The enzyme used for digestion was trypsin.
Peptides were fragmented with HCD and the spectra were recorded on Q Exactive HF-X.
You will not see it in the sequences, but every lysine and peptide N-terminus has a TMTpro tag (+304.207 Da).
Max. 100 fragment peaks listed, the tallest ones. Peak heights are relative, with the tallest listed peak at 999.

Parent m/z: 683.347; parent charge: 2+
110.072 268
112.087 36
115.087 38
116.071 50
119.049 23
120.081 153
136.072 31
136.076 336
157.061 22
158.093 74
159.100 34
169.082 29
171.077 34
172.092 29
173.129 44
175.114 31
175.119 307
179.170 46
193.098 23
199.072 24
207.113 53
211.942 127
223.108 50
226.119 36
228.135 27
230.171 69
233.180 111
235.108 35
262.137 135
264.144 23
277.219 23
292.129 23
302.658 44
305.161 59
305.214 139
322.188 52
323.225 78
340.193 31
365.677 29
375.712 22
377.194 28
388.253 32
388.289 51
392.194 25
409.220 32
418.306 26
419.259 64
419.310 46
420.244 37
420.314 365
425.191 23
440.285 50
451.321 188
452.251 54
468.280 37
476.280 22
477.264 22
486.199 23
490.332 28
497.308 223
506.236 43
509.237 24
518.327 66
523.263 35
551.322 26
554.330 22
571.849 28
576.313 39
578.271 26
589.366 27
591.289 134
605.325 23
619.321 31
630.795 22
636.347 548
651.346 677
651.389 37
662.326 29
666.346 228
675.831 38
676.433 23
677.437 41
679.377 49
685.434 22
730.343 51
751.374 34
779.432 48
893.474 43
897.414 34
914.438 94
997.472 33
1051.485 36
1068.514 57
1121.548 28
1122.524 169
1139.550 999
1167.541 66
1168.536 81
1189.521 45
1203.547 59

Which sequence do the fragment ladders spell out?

The 2+ precursor at m/z 683.347 corresponds to a neutral mass of 1364.679 Da.

y series from the C-terminal end, starting value H2O + H+ (19.018):
y1 175.119: +156.101 = R
y2 322.188: +147.069 = F
y3 409.220: +87.032 = S
y4 523.263: +114.043 = N
y5 636.347: +113.084 = L/I
y6 751.374: +115.027 = D
y7 914.438: +163.064 = Y
Step from the final y ion to the whole peptide (MH+): 451.25 = M(+15.99) with the terminal +304.21

Here is the b series, read from the N-terminus and starting from a proton (1.007):
b1 452.251: +451.244 = M(+15.99) with the terminal +304.21
b3 730.343: +278.092 = maybe D + Y, or F + M, or M + M(+15.99); order not shown

The matched sequence, M[Oxidation]YDINSFR, has a theoretical mass of 1364.672 Da. The ladders do not distinguish L from I.

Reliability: 99%
Labelled peaks:
175.119,y1
322.188,y2
409.220,y3
523.263,y4
262.137,y4^2+
636.347,y5
751.374,y6
914.438,y7
452.251,b1
730.343,b3
158.093,y1-NH3
305.161,y2-NH3
392.194,y3-NH3
506.236,y4-NH3
619.321,y5-NH3
897.414,y7-NH3
666.346,b3-CH4SO
779.432,b4-CH4SO
893.474,b5-CH4SO
651.346,p-CH4SO^2+
112.087,immonium R-NH3
120.081,immonium F
136.076,immonium Y
305.214,cleaved tag